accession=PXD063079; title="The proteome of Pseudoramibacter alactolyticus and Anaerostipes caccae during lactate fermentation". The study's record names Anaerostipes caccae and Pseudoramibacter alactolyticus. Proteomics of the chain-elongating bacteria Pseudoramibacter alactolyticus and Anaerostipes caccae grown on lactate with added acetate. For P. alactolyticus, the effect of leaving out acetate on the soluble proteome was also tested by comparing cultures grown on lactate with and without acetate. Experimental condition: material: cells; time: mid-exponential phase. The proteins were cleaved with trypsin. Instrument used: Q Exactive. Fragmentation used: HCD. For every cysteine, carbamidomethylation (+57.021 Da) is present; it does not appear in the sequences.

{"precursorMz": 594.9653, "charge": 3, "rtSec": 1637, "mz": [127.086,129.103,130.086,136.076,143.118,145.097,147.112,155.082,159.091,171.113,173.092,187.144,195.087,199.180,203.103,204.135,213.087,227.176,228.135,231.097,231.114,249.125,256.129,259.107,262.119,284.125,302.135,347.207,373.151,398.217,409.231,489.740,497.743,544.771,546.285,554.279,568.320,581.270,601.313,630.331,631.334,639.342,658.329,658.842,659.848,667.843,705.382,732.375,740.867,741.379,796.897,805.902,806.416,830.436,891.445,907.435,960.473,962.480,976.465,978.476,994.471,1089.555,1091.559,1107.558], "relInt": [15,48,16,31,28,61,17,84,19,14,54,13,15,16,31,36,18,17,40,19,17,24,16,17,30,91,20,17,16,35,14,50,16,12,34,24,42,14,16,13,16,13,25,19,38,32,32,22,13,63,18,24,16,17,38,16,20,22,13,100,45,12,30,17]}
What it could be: unidentified